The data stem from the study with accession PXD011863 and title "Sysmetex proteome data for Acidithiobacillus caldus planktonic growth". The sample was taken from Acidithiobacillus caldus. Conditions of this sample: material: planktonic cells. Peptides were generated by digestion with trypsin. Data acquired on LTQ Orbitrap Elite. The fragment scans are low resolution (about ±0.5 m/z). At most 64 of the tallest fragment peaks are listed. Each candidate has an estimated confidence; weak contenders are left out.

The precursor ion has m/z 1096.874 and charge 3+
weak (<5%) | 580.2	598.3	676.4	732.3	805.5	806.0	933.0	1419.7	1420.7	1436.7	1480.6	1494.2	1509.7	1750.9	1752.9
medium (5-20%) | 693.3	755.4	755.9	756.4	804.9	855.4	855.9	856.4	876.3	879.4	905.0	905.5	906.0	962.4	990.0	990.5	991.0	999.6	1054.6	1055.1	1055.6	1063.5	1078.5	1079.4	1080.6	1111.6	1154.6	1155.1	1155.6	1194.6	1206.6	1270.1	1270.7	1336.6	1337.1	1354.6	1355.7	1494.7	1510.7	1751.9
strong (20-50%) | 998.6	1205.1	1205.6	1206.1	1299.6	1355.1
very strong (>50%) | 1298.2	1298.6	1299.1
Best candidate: TAEDYLGETVTEAVVTVPAYFN[Deamidated]DAQRQATK
P(correct): 0.40
Close rivals: TAEDYLGETVTEAVVTVPAYFNDAQRQATK as its M+1 isotope (0.30); TAEDYLGETVTEAVVTVPAYFNDAQRQ[Deamidated]ATK (0.10); TAEDYLGETVTEAVVTVPAYFNDAQ[Deamidated]RQATK (0.10)
Species: Acidithiobacillus caldus
Measured neutral mass: 3287.600 Da
Peak annotations (top candidate):
- 580.2: b5
- 693.3: b6
- 732.3: b7-H2O
- 755.9: y13++
- 805.5: y14++
- 855.9: y15++
- 879.4: b8
- 905.5: y16++
- 962.4: b9-H2O
- 990.5: y18++
- 1055.1: y19++
- 1063.5: y29+++
- 1079.4: b10
- 1080.6: b10 M+1
- 1155.1: y21++
- 1205.6: y22++
- 1270.1: y23++
- 1298.6: y24++
- 1355.1: y25++
- 1436.7: y26++
- 1494.7: y27++
- 1510.7: y13